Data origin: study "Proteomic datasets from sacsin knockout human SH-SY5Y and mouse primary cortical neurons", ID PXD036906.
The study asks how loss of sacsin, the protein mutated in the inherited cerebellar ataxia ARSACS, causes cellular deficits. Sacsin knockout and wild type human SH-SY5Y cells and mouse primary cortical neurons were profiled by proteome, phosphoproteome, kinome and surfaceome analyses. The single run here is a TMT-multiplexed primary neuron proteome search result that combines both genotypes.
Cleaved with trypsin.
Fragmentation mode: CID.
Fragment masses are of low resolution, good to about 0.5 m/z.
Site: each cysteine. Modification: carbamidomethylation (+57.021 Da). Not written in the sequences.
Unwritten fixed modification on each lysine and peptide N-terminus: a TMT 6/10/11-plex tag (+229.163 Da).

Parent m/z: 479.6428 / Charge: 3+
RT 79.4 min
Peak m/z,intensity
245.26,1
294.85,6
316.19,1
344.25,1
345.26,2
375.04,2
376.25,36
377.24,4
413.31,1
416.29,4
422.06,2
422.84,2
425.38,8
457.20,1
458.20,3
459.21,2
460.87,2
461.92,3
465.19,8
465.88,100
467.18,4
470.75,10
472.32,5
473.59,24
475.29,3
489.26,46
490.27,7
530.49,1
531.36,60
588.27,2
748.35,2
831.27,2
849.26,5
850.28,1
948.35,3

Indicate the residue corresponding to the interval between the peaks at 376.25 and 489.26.
Observed 113.01, residue mass 113.08, matched to leucine or isoleucine (L/I).

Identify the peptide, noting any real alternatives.
1. IYELTVLK, very strong, 98%

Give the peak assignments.
  465.88 b6-H2O++ or y6++
  531.36 b7++
  489.26 y2
  376.25 y1
  473.59 parent-H2O+++
  425.38 b5++
  490.27 y2 isotope
  294.85 y3++
  472.32 y2-NH3
  849.26 b5
  377.24 y1 isotope
  416.29 b5-H2O++
  948.35 b6
  345.26 y4++
  588.27 y3
  748.35 b4
  850.28 b5 isotope

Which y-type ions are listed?
y1, y2, y3 and y4.

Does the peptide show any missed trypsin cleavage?
No, none.

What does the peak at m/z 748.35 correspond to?
The peak at m/z 748.35 is assigned to b4, which represents the first 4 residues (IYEL), charge 1+.

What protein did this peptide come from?
CUGBP Elav-like family member 4 (Celf4, Q7TSY6), residues 80 to 87 (shared; other genes: 2).